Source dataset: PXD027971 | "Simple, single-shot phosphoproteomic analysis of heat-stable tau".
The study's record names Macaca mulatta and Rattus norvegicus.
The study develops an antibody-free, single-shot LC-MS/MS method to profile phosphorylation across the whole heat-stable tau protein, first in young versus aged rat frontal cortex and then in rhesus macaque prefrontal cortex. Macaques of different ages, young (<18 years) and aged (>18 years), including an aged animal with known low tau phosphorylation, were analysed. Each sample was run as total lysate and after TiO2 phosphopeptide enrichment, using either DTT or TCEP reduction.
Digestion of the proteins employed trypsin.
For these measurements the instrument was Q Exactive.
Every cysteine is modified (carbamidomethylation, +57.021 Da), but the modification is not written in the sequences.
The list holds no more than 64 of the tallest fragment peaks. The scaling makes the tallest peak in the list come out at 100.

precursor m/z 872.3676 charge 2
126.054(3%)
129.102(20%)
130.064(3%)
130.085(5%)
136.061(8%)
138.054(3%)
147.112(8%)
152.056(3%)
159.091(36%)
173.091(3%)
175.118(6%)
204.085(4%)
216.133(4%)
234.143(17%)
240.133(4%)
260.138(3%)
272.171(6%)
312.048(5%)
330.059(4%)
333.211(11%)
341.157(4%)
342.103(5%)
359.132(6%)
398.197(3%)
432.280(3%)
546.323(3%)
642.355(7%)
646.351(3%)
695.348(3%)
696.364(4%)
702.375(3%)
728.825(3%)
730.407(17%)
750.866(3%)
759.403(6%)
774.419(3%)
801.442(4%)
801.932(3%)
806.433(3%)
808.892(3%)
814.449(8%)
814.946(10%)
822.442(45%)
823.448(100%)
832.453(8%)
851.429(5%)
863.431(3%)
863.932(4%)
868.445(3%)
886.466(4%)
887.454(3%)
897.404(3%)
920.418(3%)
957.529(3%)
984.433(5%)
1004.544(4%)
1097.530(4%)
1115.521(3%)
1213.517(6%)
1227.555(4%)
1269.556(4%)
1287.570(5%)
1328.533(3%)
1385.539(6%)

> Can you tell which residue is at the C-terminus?
K, that is, lysine.

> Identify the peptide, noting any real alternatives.
ATWGDGGDSS[Phospho]PSNVVSK
Match confidence: 95%

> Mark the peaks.
147.112 = y1, 234.143 = y2, 333.211 = y3, 432.280 = y4, 546.323 = y5, 730.407 = y7, 897.404 = y8, 984.433 = y9, 1213.517 = y12, 1328.533 = y13, 1385.539 = y14, 173.091 = b2, 129.102 = y1-H2O, 130.085 = y1-NH3, 216.133 = y2-H2O, 886.466 = y9-H3PO4, 1115.521 = y12-H3PO4, 1287.570 = y14-H3PO4, 341.157 = b3-H2O, 359.132 = internal-WGD, 159.091 = imm W

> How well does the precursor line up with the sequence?
Theoretical m/z 872.3647; mass error +3.3 ppm.